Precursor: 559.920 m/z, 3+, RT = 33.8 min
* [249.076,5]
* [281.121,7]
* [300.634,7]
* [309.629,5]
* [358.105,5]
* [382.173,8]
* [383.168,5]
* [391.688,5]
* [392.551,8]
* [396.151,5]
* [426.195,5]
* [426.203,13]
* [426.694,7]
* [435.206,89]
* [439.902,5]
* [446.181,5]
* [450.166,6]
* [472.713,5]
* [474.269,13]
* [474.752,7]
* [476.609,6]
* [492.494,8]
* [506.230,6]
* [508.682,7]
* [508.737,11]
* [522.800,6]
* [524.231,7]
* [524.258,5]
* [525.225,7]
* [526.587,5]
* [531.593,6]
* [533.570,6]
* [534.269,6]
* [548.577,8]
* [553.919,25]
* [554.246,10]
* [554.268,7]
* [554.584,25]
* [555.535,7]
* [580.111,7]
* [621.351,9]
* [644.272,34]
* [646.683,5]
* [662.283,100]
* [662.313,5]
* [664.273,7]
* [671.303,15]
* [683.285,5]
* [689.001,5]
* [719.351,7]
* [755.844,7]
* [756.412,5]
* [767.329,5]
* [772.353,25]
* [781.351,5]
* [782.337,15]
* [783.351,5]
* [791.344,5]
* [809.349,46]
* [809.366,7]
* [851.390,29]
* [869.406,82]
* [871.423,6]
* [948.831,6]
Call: KGEMDTFPTFKFDD
Est. probability: 99%
Mods: none; Chemical formula: C76H108N16O25S; Calculated monoisotopic mass: 1676.7392 Da; Backbone bonds with an ion: 6 of 13; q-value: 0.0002; Species: Mus musculus; Precursor neutral mass: 1676.738 Da
Peak assignments:
b5++ 281.121
y7-H2O++ 426.203
y7-NH3++ 426.694
y7++ 435.206
internal PTFK 474.269
y4-H2O+ 506.230
y8++ 508.737
y4+ 524.231
precursor-H2O+++ 553.919
precursor-NH3+++ 554.246
b6-H2O+ 644.272
b6+ 662.283
y5+ 671.303
y6+ 772.353
a7+ 781.351
b7-H2O+ 791.344
b7+ 809.349
y7-H2O+ 851.390
y7+ 869.406

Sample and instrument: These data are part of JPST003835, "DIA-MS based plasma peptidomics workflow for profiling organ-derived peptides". The sample was obtained from Mus musculus. Experimental condition: material: cerebellum; extract: endogenous peptide extract. Measurement was carried out with no protease digestion. MS/MS acquired on timsTOF HT.